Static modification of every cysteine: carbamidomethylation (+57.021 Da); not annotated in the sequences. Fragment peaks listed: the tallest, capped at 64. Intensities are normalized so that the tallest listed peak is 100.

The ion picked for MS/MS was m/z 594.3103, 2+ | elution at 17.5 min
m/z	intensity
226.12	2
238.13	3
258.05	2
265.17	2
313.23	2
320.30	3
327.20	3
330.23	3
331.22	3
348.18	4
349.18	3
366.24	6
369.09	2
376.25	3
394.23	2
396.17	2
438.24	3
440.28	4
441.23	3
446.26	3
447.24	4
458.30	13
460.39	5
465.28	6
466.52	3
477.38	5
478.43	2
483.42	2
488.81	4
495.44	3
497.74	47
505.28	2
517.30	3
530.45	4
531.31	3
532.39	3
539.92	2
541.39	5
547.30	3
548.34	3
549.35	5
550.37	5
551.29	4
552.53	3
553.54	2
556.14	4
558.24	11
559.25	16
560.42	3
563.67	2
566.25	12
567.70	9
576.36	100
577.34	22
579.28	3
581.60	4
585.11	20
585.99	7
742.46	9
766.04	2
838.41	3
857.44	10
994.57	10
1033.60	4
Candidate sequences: {"GK(+8)HDWTQTAK(+8)": "high, 99%"}
Mods: a heavy SILAC label on K2 and a heavy SILAC label on K10
Error: -0.4 ppm
Intensity explained: 29%
Backbone bonds with an ion: 7 of 9
Taxon: Staphylococcus aureus
Precursor neutral mass: 1186.606 Da
Order not fixed by the main ion series: W5-Q7
Peaks accounted for:
226.12 → y2
313.23 → b3-18
327.20 → y3
331.22 → b3
438.24 → y4-17
446.26 → b4
497.74 → y8^2+
566.25 → y9^2+
585.11 → prec-18^2+
742.46 → y6
857.44 → y7
994.57 → y8
1033.60 → b9

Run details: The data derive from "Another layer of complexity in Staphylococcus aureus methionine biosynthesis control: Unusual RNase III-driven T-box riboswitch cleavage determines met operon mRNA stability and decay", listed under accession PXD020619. organism=Staphylococcus aureus subsp. aureus str. Newman. The protease here was trypsin. The method of fragmentation was CID. Fragment m/z values are accurate only to about 0.5.